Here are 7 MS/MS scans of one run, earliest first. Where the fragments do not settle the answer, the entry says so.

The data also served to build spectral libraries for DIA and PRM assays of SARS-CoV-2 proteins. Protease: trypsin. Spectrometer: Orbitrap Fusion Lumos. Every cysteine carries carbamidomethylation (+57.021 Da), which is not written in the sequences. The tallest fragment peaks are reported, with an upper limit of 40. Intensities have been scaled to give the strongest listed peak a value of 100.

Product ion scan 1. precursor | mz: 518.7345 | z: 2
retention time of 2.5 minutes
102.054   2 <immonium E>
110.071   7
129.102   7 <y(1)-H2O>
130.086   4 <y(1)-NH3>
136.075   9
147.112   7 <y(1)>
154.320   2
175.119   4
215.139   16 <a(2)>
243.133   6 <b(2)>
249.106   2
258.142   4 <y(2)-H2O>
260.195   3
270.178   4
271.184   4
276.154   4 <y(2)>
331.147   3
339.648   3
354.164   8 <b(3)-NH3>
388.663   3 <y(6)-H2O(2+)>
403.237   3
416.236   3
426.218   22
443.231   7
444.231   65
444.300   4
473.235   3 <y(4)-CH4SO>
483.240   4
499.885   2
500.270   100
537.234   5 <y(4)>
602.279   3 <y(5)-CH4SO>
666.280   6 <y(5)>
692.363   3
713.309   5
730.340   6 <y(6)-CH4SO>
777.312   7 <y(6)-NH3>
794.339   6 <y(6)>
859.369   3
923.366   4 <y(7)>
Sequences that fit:
#1 LEQENM(ox)EK, 95%

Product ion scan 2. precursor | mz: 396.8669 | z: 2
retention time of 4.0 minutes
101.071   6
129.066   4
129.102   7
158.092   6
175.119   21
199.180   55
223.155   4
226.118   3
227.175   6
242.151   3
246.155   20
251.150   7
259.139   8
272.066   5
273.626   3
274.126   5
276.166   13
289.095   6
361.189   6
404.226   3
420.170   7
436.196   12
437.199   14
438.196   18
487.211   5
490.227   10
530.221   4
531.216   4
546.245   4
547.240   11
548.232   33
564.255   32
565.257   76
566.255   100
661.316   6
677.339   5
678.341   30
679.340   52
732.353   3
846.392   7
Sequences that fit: unassigned

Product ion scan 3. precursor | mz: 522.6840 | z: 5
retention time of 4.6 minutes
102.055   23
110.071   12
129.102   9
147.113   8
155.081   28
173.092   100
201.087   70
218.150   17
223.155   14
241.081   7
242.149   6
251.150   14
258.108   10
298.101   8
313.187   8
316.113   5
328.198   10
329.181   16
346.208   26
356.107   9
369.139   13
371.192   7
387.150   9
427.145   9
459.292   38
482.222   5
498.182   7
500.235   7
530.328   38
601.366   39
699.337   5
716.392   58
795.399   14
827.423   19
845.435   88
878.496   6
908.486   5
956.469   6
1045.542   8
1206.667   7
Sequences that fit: no confident match

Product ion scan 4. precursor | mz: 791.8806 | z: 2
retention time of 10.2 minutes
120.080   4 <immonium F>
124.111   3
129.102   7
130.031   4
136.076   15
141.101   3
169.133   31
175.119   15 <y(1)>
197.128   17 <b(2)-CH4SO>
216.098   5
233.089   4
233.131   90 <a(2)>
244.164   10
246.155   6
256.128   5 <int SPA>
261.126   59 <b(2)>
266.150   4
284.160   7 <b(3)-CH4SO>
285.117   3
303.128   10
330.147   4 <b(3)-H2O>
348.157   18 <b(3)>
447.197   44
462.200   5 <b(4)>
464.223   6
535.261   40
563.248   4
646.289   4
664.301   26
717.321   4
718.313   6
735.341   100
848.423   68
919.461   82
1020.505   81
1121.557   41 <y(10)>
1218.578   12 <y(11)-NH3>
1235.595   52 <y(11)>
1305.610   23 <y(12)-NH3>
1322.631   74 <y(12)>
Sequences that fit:
#1 M(ox)LSNESLQSPAFSR, 60%

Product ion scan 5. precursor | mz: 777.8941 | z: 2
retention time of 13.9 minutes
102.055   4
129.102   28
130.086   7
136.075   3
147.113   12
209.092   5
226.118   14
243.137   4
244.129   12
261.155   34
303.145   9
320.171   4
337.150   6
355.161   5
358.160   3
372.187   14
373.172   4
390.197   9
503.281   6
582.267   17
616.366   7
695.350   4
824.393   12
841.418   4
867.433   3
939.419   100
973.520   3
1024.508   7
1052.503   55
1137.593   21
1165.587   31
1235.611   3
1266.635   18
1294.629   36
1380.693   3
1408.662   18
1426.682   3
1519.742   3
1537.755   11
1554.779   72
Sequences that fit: no reliable match

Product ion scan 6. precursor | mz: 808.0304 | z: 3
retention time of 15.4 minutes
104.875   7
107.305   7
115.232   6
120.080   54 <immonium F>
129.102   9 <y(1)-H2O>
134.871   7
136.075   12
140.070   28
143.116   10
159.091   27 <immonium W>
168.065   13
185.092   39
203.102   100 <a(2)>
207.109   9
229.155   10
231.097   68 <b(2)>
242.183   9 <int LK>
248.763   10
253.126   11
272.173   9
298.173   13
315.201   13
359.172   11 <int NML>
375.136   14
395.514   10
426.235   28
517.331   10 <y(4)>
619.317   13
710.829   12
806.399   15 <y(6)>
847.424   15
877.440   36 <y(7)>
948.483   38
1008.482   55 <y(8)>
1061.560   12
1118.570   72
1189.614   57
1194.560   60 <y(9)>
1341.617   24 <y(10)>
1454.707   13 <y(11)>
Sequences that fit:
#1 TEFSEENMLFWMACEELKK, 90%

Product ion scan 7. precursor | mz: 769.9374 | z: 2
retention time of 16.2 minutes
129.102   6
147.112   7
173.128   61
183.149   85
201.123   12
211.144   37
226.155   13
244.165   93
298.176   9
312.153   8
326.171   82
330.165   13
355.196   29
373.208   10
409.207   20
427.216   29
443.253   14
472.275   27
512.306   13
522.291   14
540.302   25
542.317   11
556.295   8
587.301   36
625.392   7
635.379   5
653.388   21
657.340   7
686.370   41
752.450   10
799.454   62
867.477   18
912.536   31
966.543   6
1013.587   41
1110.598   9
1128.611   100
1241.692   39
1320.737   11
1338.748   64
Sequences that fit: unidentified